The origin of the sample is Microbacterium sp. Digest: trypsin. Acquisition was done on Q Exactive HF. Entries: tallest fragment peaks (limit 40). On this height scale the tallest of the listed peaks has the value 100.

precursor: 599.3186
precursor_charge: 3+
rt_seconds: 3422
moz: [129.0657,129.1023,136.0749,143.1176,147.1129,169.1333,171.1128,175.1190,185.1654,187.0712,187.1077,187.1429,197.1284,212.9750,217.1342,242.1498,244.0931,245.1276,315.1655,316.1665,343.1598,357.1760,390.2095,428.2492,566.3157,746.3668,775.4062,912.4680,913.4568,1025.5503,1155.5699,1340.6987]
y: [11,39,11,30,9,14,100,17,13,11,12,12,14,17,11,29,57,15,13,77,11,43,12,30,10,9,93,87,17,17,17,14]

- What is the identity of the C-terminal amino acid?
  R (arginine).

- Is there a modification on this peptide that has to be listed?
  No, none to report.

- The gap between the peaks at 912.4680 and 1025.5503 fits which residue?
  It works out to 113.0823, which fits leucine or isoleucine (L/I) (residue mass 113.0841).

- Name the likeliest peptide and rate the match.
  LGADVPFALHGGTAVGTGR
Certainty: firm, 99%

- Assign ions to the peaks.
  int. GA (129.0657), a2 (143.1176), int. VP-CO (169.1333), b2 (171.1128), y1 (175.1190), int. AD (187.0712), int. VP (197.1284), int. PF-CO (217.1342), b3 (242.1498), int. GAD (244.0931), int. PF (245.1276), int. VGTG (315.1655), int. PFA (316.1665), int. GADV (343.1598), b4 (357.1760), y4 (390.2095), y9 (775.4062), y10 (912.4680), y11 (1025.5503), y14 (1340.6987)